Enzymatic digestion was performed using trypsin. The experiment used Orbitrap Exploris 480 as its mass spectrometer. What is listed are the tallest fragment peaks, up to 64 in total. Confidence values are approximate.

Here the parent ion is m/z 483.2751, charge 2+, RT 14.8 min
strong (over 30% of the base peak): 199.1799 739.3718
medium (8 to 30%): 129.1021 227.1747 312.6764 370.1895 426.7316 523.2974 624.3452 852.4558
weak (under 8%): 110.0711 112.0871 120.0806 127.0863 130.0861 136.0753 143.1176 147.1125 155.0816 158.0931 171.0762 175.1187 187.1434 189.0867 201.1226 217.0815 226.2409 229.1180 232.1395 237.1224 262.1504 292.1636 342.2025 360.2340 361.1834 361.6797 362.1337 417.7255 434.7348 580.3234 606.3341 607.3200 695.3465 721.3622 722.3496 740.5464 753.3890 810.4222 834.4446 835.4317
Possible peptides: {"IIDTYKGR": "99%"}
Formula: C43H72N12O13 | Calculated mass: 964.5342 Da | Mass error: +1.5 ppm | Explained intensity: 90% | Backbone bonds with an ion: 7 of 7 | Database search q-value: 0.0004 | Specificity: one end was not made by the enzyme
Matched peaks:
112.0871 → R-NH3 immonium
136.0753 → Y immonium
158.0931 → y1-NH3
175.1187 → y1
189.0867 → int. DT-CO
199.1799 → a2
201.1226 → int. ID-CO
217.0815 → int. DT
227.1747 → b2
229.1180 → int. ID
232.1395 → y2
262.1504 → y4(2+)
292.1636 → int. YK
312.6764 → y5(2+)
342.2025 → b3
360.2340 → y3
361.1834 → y6-H2O(2+)
361.6797 → y6-NH3(2+)
370.1895 → y6(2+)
417.7255 → y7-H2O(2+)
426.7316 → y7(2+)
523.2974 → y4
606.3341 → y5-H2O
607.3200 → y5-NH3
624.3452 → y5
721.3622 → y6-H2O
722.3496 → y6-NH3
739.3718 → y6
834.4446 → y7-H2O
835.4317 → y7-NH3
852.4558 → y7